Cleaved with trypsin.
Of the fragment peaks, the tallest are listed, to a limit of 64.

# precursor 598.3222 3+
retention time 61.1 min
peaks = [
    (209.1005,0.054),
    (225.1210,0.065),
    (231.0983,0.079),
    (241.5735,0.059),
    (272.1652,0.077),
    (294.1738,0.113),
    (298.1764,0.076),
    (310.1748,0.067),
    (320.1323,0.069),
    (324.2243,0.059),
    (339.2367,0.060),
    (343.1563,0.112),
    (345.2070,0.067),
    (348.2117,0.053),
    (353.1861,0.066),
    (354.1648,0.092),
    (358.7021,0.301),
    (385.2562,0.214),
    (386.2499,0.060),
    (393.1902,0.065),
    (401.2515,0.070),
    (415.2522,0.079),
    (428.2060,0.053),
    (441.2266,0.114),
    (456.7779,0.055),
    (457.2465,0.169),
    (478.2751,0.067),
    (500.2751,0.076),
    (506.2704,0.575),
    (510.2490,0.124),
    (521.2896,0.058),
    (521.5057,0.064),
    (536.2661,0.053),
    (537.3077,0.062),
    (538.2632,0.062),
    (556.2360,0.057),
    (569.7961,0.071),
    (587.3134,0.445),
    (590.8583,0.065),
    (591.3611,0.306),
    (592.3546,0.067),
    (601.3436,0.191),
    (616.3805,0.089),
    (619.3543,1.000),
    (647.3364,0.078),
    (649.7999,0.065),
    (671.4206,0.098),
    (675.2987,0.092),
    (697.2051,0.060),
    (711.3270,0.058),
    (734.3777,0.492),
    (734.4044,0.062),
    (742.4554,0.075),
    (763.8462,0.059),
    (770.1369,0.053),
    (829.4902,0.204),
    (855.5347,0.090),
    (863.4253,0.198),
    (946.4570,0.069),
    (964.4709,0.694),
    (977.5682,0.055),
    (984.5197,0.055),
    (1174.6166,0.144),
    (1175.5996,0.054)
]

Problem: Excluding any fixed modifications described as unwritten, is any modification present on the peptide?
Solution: None to report.

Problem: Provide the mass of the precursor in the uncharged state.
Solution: Taking the proton mass 1.00728 off the m/z and then multiplying by 3 gives 1791.945 Da.

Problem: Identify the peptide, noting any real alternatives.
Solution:
  HASPILPITEFSDIPR (0.99)

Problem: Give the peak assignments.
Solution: {"y3": 385.2562, "y4": 500.2751, "y5": 587.3134, "y6": 734.3777, "y7": 863.4253, "y8": 964.4709, "y10": 1174.6166, "b2": 209.1005, "b4": 393.1902, "b5": 506.2704, "b6": 619.3543, "b7++": 358.7021, "b8": 829.4902, "b8++": 415.2522, "b12++": 647.3364, "y8-H2O": 946.4570, "b6-H2O": 601.3436, "b10-H2O++": 521.2896, "a5": 478.2751, "a6": 591.3611, "int TE": 231.0983, "int SPI": 298.1764, "int PIL": 324.2243}

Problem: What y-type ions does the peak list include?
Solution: y3, y4, y5, y6, y7, y8 and y10.

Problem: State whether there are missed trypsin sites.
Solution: It has none.